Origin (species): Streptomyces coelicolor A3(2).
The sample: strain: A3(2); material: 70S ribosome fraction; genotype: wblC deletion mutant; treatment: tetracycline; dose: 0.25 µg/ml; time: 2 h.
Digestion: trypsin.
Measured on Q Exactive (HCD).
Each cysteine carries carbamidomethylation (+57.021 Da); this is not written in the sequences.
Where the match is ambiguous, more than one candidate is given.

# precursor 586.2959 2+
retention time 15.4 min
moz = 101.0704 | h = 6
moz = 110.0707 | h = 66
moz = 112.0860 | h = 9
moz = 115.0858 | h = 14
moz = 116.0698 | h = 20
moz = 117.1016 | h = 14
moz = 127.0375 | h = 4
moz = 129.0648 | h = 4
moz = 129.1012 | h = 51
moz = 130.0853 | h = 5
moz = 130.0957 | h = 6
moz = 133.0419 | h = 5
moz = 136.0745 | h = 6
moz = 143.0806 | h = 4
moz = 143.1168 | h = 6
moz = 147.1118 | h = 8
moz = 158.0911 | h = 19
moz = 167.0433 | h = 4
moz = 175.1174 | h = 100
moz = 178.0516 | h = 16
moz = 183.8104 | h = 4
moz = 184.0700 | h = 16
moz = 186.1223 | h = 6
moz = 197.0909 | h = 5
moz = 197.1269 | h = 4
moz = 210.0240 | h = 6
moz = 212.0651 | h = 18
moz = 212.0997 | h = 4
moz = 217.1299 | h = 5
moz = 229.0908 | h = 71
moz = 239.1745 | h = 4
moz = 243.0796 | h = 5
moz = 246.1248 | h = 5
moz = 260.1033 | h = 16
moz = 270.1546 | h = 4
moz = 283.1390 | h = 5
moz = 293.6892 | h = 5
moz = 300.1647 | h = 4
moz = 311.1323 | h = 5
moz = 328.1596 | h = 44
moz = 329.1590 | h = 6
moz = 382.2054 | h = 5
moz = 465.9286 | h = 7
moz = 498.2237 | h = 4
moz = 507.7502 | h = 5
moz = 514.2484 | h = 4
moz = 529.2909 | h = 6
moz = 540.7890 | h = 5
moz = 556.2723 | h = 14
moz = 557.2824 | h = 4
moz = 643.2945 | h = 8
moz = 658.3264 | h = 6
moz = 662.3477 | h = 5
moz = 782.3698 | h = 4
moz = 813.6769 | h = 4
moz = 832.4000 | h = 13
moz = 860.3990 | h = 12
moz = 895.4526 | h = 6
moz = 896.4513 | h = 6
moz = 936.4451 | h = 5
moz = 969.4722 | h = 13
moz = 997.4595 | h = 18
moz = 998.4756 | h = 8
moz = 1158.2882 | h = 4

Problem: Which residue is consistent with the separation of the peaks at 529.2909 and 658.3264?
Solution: Peak-to-peak difference 129.0355; matches glutamate (E), residue mass 129.0426.

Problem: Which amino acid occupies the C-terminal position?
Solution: Arginine (R)

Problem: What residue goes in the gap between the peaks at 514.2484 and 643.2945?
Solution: The gap comes to 129.0461. The residue that fits is glutamate (E), residue mass 129.0426.

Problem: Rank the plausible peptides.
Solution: VCLREMAHR, fairly high

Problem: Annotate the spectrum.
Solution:
175.1174 → y1
110.0707 → imm(H)
158.0911 → y1-NH3
997.4595 → b8
260.1033 → b2
860.3990 → b7
112.0860 → imm(R-NH3)
643.2945 → y5
896.4513 → y7-NH3 M+1
895.4526 → y7-NH3
529.2909 → b4
658.3264 → b5
133.0419 → imm(C(cam))
782.3698 → y6-NH3
514.2484 → y4

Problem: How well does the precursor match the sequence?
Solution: Theoretical m/z = 586.2948, thus error = +1.9 ppm.

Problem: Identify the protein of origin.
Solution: Small ribosomal subunit protein uS14B (rpsZ, P66417), residues 42 to 50.